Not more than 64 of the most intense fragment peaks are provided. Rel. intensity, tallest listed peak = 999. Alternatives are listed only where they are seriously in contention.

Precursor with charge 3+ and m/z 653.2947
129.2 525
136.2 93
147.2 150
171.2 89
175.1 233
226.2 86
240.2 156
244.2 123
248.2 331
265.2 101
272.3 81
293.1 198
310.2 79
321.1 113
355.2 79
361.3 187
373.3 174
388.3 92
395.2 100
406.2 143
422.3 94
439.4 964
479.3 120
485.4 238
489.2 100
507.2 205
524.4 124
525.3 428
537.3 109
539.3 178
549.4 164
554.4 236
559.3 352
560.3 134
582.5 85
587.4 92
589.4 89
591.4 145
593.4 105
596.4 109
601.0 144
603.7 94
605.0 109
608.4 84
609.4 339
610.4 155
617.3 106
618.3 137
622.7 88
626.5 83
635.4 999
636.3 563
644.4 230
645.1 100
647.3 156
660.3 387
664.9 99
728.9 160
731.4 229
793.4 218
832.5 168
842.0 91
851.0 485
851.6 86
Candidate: EKDEQQSSATTATGETPR and a sodium ion in place of a proton (+21.982 Da), position not fixed by the fragments
Assignment confidence: fairly confident, 90%
Other candidates: none in contention
Precursor neutral mass: 1956.862 Da
Peak labels:
851.0	y16^2
660.3	y6
559.3	y5
175.1	y1
731.4	y7
793.4	y15^2 or b15^2
373.3	y3
832.5	y8
728.9	b14^2
647.3	parent-18^3
560.3	y5 M+1
272.3	y2

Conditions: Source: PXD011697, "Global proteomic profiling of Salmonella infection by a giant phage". Conditions of this sample: organism: Salmonella enterica serovar Typhimurium; material: cells; medium: M9CA medium with glucose. Enzyme used for proteolysis: trypsin. Instrument for these spectra: Orbitrap Fusion Lumos. MS2 resolution: low (0.5 m/z tolerance).